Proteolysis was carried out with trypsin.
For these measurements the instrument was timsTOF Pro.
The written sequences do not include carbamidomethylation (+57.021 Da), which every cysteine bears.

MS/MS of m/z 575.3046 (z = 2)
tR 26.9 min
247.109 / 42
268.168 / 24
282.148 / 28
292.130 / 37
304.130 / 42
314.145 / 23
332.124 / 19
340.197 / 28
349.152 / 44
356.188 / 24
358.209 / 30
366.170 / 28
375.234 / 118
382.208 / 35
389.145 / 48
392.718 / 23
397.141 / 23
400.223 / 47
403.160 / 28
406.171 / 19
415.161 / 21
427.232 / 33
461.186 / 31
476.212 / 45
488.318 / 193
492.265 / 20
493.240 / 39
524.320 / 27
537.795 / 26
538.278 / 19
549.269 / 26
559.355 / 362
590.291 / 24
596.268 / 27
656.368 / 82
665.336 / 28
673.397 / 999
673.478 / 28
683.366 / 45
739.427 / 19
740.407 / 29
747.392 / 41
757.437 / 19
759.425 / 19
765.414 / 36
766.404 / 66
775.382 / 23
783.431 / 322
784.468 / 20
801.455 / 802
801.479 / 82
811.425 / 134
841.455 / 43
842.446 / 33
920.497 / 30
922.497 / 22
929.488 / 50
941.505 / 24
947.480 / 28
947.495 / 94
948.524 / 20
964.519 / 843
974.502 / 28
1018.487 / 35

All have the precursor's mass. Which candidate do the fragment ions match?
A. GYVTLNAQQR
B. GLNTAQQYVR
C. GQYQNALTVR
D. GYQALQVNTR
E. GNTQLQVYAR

The answer is C. b and y ions that find a matching peak: 0 for A, 0 for B, 7 for C, 2 for D and 0 for E.

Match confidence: 0.99
Peak annotations: 375.234 is y3, 488.318 is y4, 559.355 is y5, 673.397 is y6, 801.455 is y7, 964.519 is y8, 349.152 is b3, 358.209 is y3-NH3, 656.368 is y6-NH3, 392.718 is y7-NH3(2+), 947.495 is y8-NH3, 538.278 is y9-NH3(2+), 332.124 is b3-NH3, 292.130 is QY internal, 314.145 is QNA internal, 406.171 is YQN internal, 427.232 is QNAL internal